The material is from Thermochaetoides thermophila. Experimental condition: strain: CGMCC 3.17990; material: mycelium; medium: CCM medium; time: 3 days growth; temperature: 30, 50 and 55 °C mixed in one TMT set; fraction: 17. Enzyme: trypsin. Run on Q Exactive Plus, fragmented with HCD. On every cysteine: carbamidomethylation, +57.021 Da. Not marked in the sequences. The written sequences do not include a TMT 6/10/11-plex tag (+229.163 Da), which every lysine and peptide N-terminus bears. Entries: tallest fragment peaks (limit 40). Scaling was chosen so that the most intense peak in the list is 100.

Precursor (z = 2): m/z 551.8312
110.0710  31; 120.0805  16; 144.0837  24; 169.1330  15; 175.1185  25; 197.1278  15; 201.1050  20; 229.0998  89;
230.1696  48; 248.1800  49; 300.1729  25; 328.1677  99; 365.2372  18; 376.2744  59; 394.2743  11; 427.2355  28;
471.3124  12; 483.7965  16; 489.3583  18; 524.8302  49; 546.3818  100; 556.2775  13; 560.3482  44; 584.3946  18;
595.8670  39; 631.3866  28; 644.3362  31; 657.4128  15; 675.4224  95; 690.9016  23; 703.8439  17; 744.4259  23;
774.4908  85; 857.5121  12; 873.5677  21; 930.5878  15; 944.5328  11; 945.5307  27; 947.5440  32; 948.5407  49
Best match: QLLCLAR [0.90]
Modified residues: only the fixed ones | Matched intensity: 10% | Cleavages seen: 5 of 6
Peak annotations:
110.0710  31 = ?; 120.0805  16 = ?; 144.0837  24 = ?; 169.1330  15 = ?; 175.1185  25 = y1; 197.1278  15 = ?; 201.1050  20 = ?; 229.0998  89 = ?;
230.1696  48 = whole tag; 248.1800  49 = ?; 300.1729  25 = ?; 328.1677  99 = ?; 365.2372  18 = ?; 376.2744  59 = ?; 394.2743  11 = ?; 427.2355  28 = ?;
471.3124  12 = b2; 483.7965  16 = ?; 489.3583  18 = ?; 524.8302  49 = ?; 546.3818  100 = ?; 556.2775  13 = ?; 560.3482  44 = ?; 584.3946  18 = b3;
595.8670  39 = ?; 631.3866  28 = ?; 644.3362  31 = ?; 657.4128  15 = ?; 675.4224  95 = ?; 690.9016  23 = ?; 703.8439  17 = ?; 744.4259  23 = b4;
774.4908  85 = ?; 857.5121  12 = b5; 873.5677  21 = ?; 930.5878  15 = ?; 944.5328  11 = ?; 945.5307  27 = ?; 947.5440  32 = ?; 948.5407  49 = ?